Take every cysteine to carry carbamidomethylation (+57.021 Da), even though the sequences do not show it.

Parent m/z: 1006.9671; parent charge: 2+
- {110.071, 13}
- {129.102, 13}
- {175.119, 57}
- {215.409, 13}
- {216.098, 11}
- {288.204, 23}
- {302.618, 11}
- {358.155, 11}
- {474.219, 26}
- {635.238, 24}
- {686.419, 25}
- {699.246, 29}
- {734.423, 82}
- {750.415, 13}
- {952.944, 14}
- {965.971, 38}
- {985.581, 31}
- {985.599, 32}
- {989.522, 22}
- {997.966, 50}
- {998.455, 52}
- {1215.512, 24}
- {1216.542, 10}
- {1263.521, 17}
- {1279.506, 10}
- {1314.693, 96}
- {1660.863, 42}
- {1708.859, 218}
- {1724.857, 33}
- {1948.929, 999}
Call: [Acetyl]-M[Oxidation]DHAADAHRTDLMTITR
Reliability: 90%
Next best: none
PTMs: acetylation on the N-terminus and oxidation on M1
Molecular formula: C81H133N27O29S2
Matched intensity: 32%
Bond coverage: 4 of 16
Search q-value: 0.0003
Fragment annotation: 110.071: H immonium | 175.119: y(1) | 635.238: b(6)-CH4SO | 699.246: b(6) | 734.423: y(6) | 997.966: parent-H2O^2 | 998.455: parent-NH3^2 | 1215.512: b(11)-CH4SO | 1279.506: b(11) | 1314.693: y(11) | 1708.859: y(15)

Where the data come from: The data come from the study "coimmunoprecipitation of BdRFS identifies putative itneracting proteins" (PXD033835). Taxonomy: Brachypodium distachyon. Sample conditions: material: leaf; health: healthy; extract: co-immunoprecipitation eluate, in-gel trypsin digest. Proteins were proteolysed with trypsin. Acquisition instrument: Q Exactive HF. Peaks come from MaxQuant's processed lists, in which most multiply charged fragments are given as 1+.